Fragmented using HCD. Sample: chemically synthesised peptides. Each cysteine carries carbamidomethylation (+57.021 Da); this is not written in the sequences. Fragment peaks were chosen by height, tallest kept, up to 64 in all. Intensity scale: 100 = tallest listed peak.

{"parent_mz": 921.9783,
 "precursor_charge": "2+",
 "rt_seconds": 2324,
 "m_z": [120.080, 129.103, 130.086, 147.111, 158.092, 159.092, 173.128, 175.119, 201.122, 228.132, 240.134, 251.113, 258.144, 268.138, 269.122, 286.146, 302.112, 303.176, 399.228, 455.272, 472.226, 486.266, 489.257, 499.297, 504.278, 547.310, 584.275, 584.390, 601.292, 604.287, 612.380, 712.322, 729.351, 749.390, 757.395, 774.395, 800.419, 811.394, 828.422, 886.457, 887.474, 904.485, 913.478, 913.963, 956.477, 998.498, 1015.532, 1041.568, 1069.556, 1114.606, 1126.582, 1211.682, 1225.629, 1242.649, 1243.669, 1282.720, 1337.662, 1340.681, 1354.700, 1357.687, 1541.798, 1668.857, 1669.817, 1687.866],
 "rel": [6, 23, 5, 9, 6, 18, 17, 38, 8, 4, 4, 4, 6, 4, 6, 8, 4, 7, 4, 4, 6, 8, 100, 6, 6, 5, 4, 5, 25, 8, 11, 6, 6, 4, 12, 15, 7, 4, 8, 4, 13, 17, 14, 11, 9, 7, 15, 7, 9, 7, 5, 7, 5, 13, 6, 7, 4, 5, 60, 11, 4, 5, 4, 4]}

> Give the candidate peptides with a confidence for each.
SLERDQVQLGLDWQR
Reliability: 0.99
Next best: none close

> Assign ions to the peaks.
158.09,y(1)-NH3
159.09,imm W
173.13,a(2)
175.12,y(1)
201.12,b(2)
228.13,internal QV
286.15,y(2)-NH3
302.11,internal DW
303.18,y(2)
472.23,y(3)-NH3
486.27,b(4)
489.26,y(3)
584.28,b(5)-NH3
601.29,b(5)
604.29,y(4)
712.32,b(6)-NH3
729.35,b(6)
757.40,y(12)^2
774.40,y(6)
811.39,b(7)-NH3
828.42,b(7)
887.47,y(7)
913.48,p-NH3^2
956.48,b(8)
998.50,y(8)-NH3
1015.53,y(8)
1041.57,a(9)
1069.56,b(9)
1114.61,y(9)
1126.58,b(10)
1225.63,y(10)-NH3
1242.65,y(10)
1337.66,b(12)-NH3
1340.68,y(11)-NH3
1354.70,b(12)
1357.69,y(11)
1668.86,b(14)